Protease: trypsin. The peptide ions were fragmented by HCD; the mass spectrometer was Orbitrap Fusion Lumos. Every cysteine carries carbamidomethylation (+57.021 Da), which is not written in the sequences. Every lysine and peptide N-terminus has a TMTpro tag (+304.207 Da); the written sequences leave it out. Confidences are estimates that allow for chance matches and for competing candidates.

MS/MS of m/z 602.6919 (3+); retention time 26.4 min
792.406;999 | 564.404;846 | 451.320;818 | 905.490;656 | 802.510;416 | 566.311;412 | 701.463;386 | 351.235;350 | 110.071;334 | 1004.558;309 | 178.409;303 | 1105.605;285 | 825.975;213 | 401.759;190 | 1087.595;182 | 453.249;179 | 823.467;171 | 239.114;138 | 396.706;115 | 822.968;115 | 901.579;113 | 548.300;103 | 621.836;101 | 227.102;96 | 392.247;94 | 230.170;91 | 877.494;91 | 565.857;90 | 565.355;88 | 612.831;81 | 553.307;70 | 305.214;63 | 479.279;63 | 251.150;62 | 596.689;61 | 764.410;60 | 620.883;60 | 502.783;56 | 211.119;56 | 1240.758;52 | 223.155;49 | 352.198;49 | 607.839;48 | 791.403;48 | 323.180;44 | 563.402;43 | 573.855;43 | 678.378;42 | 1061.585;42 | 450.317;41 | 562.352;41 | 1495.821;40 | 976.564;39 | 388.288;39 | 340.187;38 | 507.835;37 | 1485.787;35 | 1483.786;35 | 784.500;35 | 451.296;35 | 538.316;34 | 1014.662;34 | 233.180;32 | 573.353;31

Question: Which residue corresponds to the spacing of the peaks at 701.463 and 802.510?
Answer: They sit 101.047 apart, and that matches threonine (T) (residue mass 101.048).

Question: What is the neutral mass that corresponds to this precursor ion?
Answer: Computed: 1805.054 Da. Method: (m/z − 1.00728) × 3.

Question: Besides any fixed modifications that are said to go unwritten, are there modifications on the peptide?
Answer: Modifications to report: none.

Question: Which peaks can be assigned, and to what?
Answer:
451.320  y1
564.404  y2
701.463  y3
351.235  y3 2+
802.510  y4
401.759  y4 2+
901.579  y5
451.296  y5 2+
1014.662  y6
507.835  y6 2+
1240.758  y8
620.883  y8 2+
392.247  b1
479.279  b2
566.311  b3
792.406  b5
905.490  b6
1004.558  b7
1105.605  b8
621.836  b9 2+
678.378  b10 2+
784.500  y4-H2O
548.300  b3-H2O
1087.595  b8-H2O
612.831  b9-H2O 2+
538.316  a3
764.410  a5
877.494  a6
976.564  a7
596.689  precursor-H2O 3+
211.119  internal TH-CO
223.155  internal HL-CO
227.102  internal PE
239.114  internal TH
251.150  internal HL
340.187  internal PEL
352.198  internal THL
110.071  Imm-H
305.214  whole tag

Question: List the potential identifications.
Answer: SSSPELVTHLK [99%]

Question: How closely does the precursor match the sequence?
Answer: That is an error of -0.3 ppm, since the calculated m/z is 602.6921.

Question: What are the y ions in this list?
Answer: y1, y2, y3, y4, y5, y6 and y8.

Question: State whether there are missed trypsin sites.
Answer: Zero.

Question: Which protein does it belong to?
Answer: Rho GTPase-activating protein 1 (ARHGAP1, Q07960), residues 49 to 59.